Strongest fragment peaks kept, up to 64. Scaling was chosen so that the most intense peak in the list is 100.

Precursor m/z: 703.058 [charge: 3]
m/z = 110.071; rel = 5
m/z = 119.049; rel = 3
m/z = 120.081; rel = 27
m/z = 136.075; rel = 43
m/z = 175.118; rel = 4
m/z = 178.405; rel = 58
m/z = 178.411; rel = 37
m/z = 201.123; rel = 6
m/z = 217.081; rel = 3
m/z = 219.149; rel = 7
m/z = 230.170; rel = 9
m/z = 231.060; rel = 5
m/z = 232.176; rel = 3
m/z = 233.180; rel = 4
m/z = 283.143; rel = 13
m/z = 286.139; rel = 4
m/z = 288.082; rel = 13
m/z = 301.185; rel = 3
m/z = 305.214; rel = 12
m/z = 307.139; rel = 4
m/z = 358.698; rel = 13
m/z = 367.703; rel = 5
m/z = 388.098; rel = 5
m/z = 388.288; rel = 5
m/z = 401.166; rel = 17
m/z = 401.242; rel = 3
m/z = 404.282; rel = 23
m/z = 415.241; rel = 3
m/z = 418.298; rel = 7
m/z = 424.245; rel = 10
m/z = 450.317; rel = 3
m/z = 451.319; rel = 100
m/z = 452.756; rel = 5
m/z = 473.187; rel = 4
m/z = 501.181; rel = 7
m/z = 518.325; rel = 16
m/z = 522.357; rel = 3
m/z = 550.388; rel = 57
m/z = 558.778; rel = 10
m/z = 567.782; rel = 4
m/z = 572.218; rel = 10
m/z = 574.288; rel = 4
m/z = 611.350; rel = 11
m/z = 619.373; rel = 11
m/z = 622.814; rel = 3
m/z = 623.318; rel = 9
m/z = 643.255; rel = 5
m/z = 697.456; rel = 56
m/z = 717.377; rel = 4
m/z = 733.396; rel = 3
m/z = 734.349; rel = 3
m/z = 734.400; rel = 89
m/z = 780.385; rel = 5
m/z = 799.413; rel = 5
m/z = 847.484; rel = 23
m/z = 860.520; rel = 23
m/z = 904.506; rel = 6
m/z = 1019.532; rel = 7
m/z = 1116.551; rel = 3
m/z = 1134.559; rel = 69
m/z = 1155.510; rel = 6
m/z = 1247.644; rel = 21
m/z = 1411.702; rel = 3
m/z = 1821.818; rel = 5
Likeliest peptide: [+304.2071]-VNTDLGN[+0.9840]DLYFVK[+304.2071]
Certainty: firm, 99%
PTMs: a TMTpro tag on the N-terminus, deamidation on N7 and a TMTpro tag on K13
Theoretical neutral mass: 2106.1494 Da
Protein: RNA polymerase-associated protein LEO1 (LEO1, Q8WVC0)
Location: 365-377
Residues whose order the peaks leave open: none
Peaks accounted for: 451.319 y1+, 734.400 b4+, 1134.559 b8+, 550.388 y2+, 697.456 y3+, 136.075 immonium Y, 120.081 immonium F, 404.282 b1+, 847.484 b5+, 860.520 y4+, 1247.644 b9+, 401.166 int(DLGN[+0.9840]), 518.325 b2+, 288.082 int(GN[+0.9840]D), 305.214 intact tag, 619.373 b3+, 1019.532 b7+, 904.506 b6+, 231.060 int(N[+0.9840]D), 717.377 b4-NH3+, 286.139 int(DLG), 1116.551 b8-H2O+, 217.081 int(TD)

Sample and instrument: Organism(s): Homo sapiens. Digestion enzyme: trypsin. Instrument and fragmentation method: Orbitrap Fusion Lumos, HCD.